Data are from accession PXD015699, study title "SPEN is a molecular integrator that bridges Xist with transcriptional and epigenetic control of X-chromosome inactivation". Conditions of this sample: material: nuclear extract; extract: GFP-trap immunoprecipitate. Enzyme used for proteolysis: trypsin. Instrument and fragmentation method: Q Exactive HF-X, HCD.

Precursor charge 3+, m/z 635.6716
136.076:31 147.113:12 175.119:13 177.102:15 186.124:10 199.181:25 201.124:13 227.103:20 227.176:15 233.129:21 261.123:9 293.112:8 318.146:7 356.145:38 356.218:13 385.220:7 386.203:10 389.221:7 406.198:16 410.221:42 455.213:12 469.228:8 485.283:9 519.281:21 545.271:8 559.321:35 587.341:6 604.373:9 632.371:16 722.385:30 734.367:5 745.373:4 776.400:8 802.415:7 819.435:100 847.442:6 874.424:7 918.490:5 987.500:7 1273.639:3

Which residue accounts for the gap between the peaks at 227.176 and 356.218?
The spacing of 129.042 matches glutamate (E), whose residue mass is 129.043.

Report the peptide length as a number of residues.
16 residues in total.

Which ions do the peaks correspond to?
147.113 [y1 +K] | 559.321 [y5] | 722.385 [y6 +Y] | 819.435 [y7 +P] | 410.221 [y7(2+)] | 1273.639 [y11] | 227.176 [b2 +LL] | 356.218 [b3 +E] | 519.281 [b4 +Y] | 632.371 [b5 +L] | 987.500 [b8 +PEE] | 385.220 [y3-H2O] | 386.203 [y3-NH3] | 802.415 [y7-NH3] | 199.181 [a2] | 604.373 [a5] | 227.103 [internal-PE] | 233.129 [internal-PY-CO] | 261.123 [internal-PY] | 293.112 [internal-EY] | 318.146 [internal-PYG] | 356.145 [internal-PEE] | 406.198 [internal-LEY] | 455.213 [internal-PEEV] | 469.228 [internal-LPEE] | 545.271 [internal-PYGVQ] | 136.076 [Y immonium]

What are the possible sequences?
LLEYLPEEVPYGVQQK, probability 99%

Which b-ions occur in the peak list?
b2, b3, b4, b5 and b8.